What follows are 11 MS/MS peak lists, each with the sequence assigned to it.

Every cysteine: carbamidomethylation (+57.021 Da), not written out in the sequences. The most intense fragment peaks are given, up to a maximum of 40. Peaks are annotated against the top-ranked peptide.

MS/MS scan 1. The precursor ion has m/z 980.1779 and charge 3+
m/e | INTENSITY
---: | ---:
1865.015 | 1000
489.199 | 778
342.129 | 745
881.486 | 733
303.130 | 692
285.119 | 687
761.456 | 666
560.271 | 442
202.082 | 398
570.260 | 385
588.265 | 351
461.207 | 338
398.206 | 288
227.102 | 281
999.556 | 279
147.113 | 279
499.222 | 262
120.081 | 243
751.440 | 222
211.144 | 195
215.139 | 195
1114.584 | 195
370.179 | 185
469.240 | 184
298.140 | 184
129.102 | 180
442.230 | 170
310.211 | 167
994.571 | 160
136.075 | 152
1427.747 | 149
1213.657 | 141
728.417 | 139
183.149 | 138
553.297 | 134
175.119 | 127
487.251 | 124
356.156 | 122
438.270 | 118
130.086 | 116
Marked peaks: 147.113: y(1) +K, 761.456: y(7), 999.556: y(9) +TH, 1114.584: y(10) +D, 1213.657: y(11) +V, 1427.747: y(13) +DV, 1865.015: y(17), 202.082: b(2) +SN, 303.130: b(3) +T, 487.251: b(5) +LA, 129.102: y(1)-H2O, 130.086: y(1)-NH3, 881.486: y(8)-NH3, 285.119: b(3)-H2O, 398.206: b(4)-H2O, 469.240: b(5)-H2O, 183.149: int. PL-CO, 211.144: int. PL, 215.139: int. TL, 227.102: int. PE, 298.140: int. APE, 310.211: int. VPL, 342.129: int. PED, 438.270: int. PLVQ, 442.230: int. VQDV, 489.199: int. PEDF, 553.297: int. PLVQD, 588.265: int. PEDFV, 120.081: immonium F
Likeliest peptide: SNTLAPEDFVPLVQDVVDTHPGLSFLK 90%
Precursor neutral mass: 2937.512 Da | Residues whose order the peaks leave open: S1-N2, L4-A5, P6-V10, P11-Q14, D15-V16, T19-H20, P21-L26

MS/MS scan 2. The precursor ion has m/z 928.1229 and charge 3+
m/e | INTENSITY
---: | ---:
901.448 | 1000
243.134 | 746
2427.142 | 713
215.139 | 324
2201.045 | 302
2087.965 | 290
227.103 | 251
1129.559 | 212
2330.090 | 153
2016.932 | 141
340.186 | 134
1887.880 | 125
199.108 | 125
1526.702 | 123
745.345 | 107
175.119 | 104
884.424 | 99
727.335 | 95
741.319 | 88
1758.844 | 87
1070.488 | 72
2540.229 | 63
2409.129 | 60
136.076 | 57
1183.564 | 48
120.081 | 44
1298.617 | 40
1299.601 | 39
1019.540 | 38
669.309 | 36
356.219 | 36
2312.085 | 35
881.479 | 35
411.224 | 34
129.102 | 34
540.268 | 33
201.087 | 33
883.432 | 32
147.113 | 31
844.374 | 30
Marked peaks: 175.119: y(1) +R, 901.448: y(7), 1129.559: y(9) +LD, 1758.844: y(14), 1887.880: y(15) +E, 2016.932: y(16) +E, 2087.965: y(17) +A, 2201.045: y(18) +L, 2330.090: y(19) +E, 2427.142: y(20) +P, 2540.229: y(21) +I, 243.134: b(2) +IE, 356.219: b(3) +I, 883.432: y(7)-H2O, 884.424: y(7)-NH3, 2312.085: y(19)-H2O, 2409.129: y(20)-H2O, 215.139: a(2), 199.108: int. PE-CO, 201.087: int. AE, 227.103: int. PE, 340.186: int. EIP, 411.224: int. PELA, 540.268: int. PELAE, 669.309: int. PELAEE, 727.335: int. PEQESR
Likeliest peptide: IEIPELAEECQLIDLDPEQESRR 99%
Precursor neutral mass: 2781.347 Da | Residues whose order the peaks leave open: I1-E2, C10-D14, L15-D16, P17-R22

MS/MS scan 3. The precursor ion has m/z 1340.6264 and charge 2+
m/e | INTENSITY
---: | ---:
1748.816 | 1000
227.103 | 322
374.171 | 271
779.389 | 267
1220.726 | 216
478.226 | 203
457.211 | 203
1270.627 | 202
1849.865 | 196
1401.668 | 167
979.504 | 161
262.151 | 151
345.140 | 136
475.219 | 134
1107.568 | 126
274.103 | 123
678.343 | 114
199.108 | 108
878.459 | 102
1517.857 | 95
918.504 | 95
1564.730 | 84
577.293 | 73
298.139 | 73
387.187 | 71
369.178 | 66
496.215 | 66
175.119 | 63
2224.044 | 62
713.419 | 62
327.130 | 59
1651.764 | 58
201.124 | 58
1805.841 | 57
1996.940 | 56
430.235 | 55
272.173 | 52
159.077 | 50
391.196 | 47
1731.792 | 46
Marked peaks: 175.119: y(1) +R, 262.151: y(2) +S, 391.196: y(3) +E, 478.226: y(4) +S, 577.293: y(5) +V, 678.343: y(6) +T, 779.389: y(7) +T, 878.459: y(8) +V, 979.504: y(9) +T, 1107.568: y(10) +Q, 1270.627: y(11) +Y, 1401.668: y(12) +M, 1564.730: y(13) +Y, 1651.764: y(14) +S, 1748.816: y(15) +P, 1849.865: y(16) +T, 1996.940: y(17) +F, 201.124: b(2) +LS, 387.187: b(4) +AD, 374.171: y(3)-NH3, 1731.792: y(15)-NH3, 369.178: b(4)-H2O, 159.077: int. SA, 199.108: int. TP, 227.103: int. PE, 274.103: int. SAD, 298.139: int. APE, 345.140: int. SADA, 475.219: int. PEFT
Likeliest peptide: LSADAPEFTPSYMYQTVTTVSESR 99%
Precursor neutral mass: 2679.238 Da | Residues whose order the peaks leave open: L1-S2, A3-D4, A5-E7

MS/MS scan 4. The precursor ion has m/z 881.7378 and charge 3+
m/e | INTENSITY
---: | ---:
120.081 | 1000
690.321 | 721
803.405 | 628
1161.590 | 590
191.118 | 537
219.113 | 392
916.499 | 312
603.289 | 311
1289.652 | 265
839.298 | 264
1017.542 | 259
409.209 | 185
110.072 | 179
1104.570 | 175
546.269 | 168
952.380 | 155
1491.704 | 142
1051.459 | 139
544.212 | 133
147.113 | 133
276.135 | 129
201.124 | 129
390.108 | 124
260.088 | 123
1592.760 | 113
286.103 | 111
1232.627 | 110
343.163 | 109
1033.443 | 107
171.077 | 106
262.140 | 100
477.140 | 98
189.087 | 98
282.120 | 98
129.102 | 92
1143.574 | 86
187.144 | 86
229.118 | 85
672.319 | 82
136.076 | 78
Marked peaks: 147.113: y(1) +K, 262.140: y(2) +D, 409.209: y(3) +F, 546.269: y(4) +H, 603.289: y(5) +G, 690.321: y(6) +S, 803.405: y(7) +I, 1017.542: y(9) +TI, 1104.570: y(10) +S, 1161.590: y(11) +G, 1232.627: y(12) +A, 1289.652: y(13) +G, 1491.704: y(15) +SD, 1592.760: y(16) +T, 219.113: b(2) +FA, 276.135: b(3) +G, 839.298: b(8), 952.380: b(9) +L, 1051.459: b(10) +V, 129.102: y(1)-H2O, 1143.574: y(11)-H2O, 1033.443: b(10)-H2O, 191.118: a(2), 171.077: int. TS-H2O, 189.087: int. TS, 201.124: int. VT, 229.118: int. DL, 260.088: int. SDG, 282.120: int. SGH, 343.163: int. NDL, 390.108: int. CND, 477.140: int. SCND, 110.072: immonium H, 120.081: immonium F
Likeliest peptide: FAGSSCNDLVTSDGAGSTIISGHFDK 99%
Precursor neutral mass: 2642.192 Da | Residues whose order the peaks leave open: F1-A2, S4-D8, S12-D13, T18-I19

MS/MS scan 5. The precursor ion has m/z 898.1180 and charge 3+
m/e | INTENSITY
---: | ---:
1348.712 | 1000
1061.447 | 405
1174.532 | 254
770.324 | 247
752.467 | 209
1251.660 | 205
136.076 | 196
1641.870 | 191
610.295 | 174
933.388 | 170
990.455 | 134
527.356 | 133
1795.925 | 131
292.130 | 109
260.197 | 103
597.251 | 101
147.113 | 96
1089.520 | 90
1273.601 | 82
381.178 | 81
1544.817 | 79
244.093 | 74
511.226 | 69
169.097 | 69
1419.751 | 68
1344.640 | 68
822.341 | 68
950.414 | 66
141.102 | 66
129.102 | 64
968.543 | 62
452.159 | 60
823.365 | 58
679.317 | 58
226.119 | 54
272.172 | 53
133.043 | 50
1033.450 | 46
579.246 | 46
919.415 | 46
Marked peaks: 147.113: y(1) +K, 260.197: y(2) +L, 527.356: y(5) +PAV, 752.467: y(7) +PQ, 968.543: y(9) +SE, 1251.660: y(12) +PAD, 1348.712: y(13) +P, 1419.751: y(14) +A, 511.226: b(6), 610.295: b(7) +V, 770.324: b(8) +C, 933.388: b(9) +Y, 1061.447: b(10) +Q, 1174.532: b(11) +L, 1273.601: b(12) +V, 1344.640: b(13) +A, 129.102: y(1)-H2O, 1033.450: a(10), 141.102: int. AP-CO, 169.097: int. AP, 226.119: int. PQ, 292.130: int. YQ, 381.178: int. PPAD, 452.159: int. CYQ, 597.251: int. PPADSE, 133.043: immonium C(cam), 136.076: immonium Y
Likeliest peptide: SGHASAVCYQLVAPPADSEPQPAVLK 99%
Precursor neutral mass: 2691.332 Da | Residues whose order the peaks leave open: S1-A6, P15-D17, S18-E19, P20-Q21, P22-V24

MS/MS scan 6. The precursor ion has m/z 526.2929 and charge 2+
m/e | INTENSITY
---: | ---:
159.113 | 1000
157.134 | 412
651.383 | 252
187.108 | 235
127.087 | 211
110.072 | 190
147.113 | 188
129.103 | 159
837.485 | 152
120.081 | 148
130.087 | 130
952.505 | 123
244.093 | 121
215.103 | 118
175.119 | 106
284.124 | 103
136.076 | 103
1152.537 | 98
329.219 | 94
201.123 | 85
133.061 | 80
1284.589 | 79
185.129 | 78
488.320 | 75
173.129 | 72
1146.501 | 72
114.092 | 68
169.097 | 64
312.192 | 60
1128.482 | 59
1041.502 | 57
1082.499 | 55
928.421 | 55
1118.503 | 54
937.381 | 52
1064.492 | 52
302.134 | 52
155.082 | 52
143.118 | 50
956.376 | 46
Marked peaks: 175.119: y(1) +R, 488.320: y(4) +TVL, 651.383: y(5) +Y, 837.485: y(7) +SV, 952.505: y(8) +D, 215.103: b(2) +VD, 302.134: b(3) +S, 284.124: b(3)-H2O, 187.108: a(2), 136.076: immonium Y
Likeliest peptide: VDSVYTVLR 99%
Precursor neutral mass: 1050.571 Da | Residues whose order the peaks leave open: T6-L8

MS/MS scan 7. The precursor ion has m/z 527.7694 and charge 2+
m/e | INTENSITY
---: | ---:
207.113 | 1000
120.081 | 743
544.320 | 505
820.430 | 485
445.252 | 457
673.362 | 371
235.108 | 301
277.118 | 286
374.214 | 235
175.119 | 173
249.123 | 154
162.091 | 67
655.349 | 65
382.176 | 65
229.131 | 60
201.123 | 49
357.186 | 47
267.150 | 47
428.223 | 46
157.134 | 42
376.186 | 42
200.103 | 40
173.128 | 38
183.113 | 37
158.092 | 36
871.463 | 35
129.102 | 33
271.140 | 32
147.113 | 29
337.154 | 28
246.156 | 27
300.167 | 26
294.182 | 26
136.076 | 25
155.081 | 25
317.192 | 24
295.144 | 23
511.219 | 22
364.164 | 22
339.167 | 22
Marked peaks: 175.119: y(1) +R, 246.156: y(2) +A, 317.192: y(3) +A, 374.214: y(4) +G, 445.252: y(5) +A, 544.320: y(6) +V, 673.362: y(7) +E, 820.430: y(8) +F, 235.108: b(2) +SF, 382.176: b(3) +F, 511.219: b(4) +E, 158.092: y(1)-NH3, 229.131: y(2)-NH3, 300.167: y(3)-NH3, 357.186: y(4)-NH3, 428.223: y(5)-NH3, 655.349: y(7)-H2O, 364.164: b(3)-H2O, 207.113: a(2), 200.103: int. AGA, 249.123: int. FE-CO, 267.150: int. FF-CO, 271.140: int. AGAA, 277.118: int. FE, 295.144: int. FF, 376.186: int. FEV, 120.081: immonium F
Likeliest peptide: SFFEVAGAAR 99%
Precursor neutral mass: 1053.524 Da | Residues whose order the peaks leave open: S1-F2

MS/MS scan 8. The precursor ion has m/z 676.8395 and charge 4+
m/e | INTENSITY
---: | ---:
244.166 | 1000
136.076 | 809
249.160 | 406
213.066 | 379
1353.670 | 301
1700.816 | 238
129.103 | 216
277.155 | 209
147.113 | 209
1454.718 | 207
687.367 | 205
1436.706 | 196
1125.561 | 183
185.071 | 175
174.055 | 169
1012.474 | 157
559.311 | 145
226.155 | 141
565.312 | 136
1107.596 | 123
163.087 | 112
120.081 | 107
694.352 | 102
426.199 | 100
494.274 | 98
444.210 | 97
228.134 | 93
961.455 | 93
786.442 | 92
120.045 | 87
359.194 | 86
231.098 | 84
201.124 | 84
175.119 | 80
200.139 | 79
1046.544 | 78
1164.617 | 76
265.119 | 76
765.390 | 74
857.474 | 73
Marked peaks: 147.113: y(1) +K, 244.166: y(2) +P, 359.194: y(3) +D, 559.311: y(5) +TV, 687.367: y(6) +Q, 786.442: y(7) +V, 857.474: y(8) +A, 277.155: b(2) +LY, 1012.474: b(8), 1125.561: b(9) +I, 1353.670: b(11) +ID, 1454.718: b(12) +T, 129.103: y(1)-H2O, 226.155: y(2)-H2O, 1436.706: b(12)-H2O, 1700.816: b(14)-H2O, 249.160: a(2), 200.139: int. VQ-CO, 201.124: int. TV, 228.134: int. VQ, 231.098: int. TE, 265.119: int. TY, 444.210: int. QTVD, 136.076: immonium Y
Likeliest peptide: LYEDKPHEIIDTYTEAVQTVDPK 99%
Precursor neutral mass: 2703.329 Da | Residues whose order the peaks leave open: L1-Y2, E3-E8, I10-D11, Y13-E15, T19-V20

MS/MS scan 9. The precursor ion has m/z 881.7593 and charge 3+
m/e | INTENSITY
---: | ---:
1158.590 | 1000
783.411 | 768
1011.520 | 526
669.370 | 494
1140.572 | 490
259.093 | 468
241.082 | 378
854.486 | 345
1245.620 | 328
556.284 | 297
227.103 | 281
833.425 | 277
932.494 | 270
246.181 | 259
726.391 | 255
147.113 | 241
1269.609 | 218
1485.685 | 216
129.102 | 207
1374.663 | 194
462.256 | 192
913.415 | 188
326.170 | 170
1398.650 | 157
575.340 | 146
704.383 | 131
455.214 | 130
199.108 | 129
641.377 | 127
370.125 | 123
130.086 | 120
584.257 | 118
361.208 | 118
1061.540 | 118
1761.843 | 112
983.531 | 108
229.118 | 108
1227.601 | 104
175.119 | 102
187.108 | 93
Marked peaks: 147.113: y(1) +K, 246.181: y(2) +V, 361.208: y(3) +D, 462.256: y(4) +T, 575.340: y(5) +L, 704.383: y(6) +E, 833.425: y(7) +E, 932.494: y(8) +V, 1061.540: y(9) +E, 1158.590: y(10) +P, 1245.620: y(11) +S, 1374.663: y(12) +E, 556.284: b(5), 669.370: b(6) +L, 726.391: b(7) +G, 783.411: b(8) +G, 1011.520: b(10) +VE, 1140.572: b(11) +E, 1269.609: b(12) +E, 1398.650: b(13) +E, 1485.685: b(14) +S, 129.102: y(1)-H2O, 130.086: y(1)-NH3, 1227.601: y(11)-H2O, 641.377: a(6), 983.531: a(10), 199.108: int. PE-CO, 227.103: int. PE, 229.118: int. VE, 241.082: int. EE-H2O, 259.093: int. EE, 326.170: int. PEV, 455.214: int. PEVE, 584.257: int. PEVEE
Likeliest peptide: REQAALGGVEEEESPEVEELTDVK 99%
Precursor neutral mass: 2642.256 Da | Residues whose order the peaks leave open: R1-A5, V9-E10

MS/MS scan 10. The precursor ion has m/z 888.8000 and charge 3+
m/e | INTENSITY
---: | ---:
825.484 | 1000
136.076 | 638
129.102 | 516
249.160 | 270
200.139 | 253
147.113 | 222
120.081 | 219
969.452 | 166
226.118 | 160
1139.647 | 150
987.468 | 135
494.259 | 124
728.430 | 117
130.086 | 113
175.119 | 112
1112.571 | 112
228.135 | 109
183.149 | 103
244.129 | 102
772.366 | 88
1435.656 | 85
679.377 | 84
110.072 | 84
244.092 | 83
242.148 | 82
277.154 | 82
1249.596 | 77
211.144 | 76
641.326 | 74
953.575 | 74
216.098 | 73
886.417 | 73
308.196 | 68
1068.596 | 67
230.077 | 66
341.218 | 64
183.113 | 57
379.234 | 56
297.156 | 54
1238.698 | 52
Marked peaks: 147.113: y(1) +K, 728.430: y(7), 825.484: y(8) +P, 953.575: y(9) +K, 1068.596: y(10) +D, 1139.647: y(11) +A, 1238.698: y(12) +V, 277.154: b(2) +YI, 129.102: y(1)-H2O, 130.086: y(1)-NH3, 249.160: a(2), 183.149: int. IP-CO, 211.144: int. IP, 216.098: int. NT, 244.129: int. DK, 308.196: int. IPP, 379.234: int. PPLA, 494.259: int. PPLAD, 641.326: int. PPLADF, 120.081: immonium F, 136.076: immonium Y
Likeliest peptide: YIPPLADFMNTYVADKPPTVANVK 90%
Precursor neutral mass: 2663.378 Da | Residues whose order the peaks leave open: Y1-I2, P3-Y12, P18-V23

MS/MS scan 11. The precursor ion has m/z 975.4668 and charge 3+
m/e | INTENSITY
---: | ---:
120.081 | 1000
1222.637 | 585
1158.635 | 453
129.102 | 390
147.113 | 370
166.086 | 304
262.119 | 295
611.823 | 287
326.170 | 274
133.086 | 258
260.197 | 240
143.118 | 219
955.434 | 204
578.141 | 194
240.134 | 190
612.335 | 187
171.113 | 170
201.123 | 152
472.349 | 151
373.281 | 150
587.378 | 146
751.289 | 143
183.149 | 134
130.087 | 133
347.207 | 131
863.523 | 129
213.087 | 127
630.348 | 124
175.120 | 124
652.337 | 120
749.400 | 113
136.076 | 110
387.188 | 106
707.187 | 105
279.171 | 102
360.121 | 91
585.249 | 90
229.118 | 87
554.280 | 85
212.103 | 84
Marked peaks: 147.113: y(1) +K, 260.197: y(2) +L, 373.281: y(3) +L, 472.349: y(4) +V, 587.378: y(5) +D, 863.523: y(7) +YL, 1222.637: y(10) +PDM[+15.9949], 611.823: y(10)++, 387.188: b(3) +EKE, 955.434: b(8), 129.102: y(1)-H2O, 130.087: y(1)-NH3, 1158.635: y(10)-CH4SO, 240.134: b(2)-H2O, 201.123: int. LD-CO, 212.103: int. NP, 213.087: int. PD, 229.118: int. LD, 262.119: int. NF, 326.170: int. PLD, 360.121: int. PDM[+15.9949], 554.280: int. PLDID, 120.081: immonium F, 136.076: immonium Y
Likeliest peptide: EKEENPLDIDGSNFNPDM[+15.9949]YLDVLLK 90%
Precursor neutral mass: 2923.379 Da | Residues whose order the peaks leave open: E1-E3, E4-D8, I9-N15, P16-M18, Y19-L20

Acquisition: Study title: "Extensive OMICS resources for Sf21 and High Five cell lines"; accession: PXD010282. Species in the dataset: Spodoptera frugiperda and Trichoplusia ni. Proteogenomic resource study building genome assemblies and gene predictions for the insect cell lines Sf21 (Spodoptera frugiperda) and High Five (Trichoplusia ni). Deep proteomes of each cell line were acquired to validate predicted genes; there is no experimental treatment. Digestion of the proteins employed trypsin. The software merged each recognised isotope cluster into one peak at charge 1.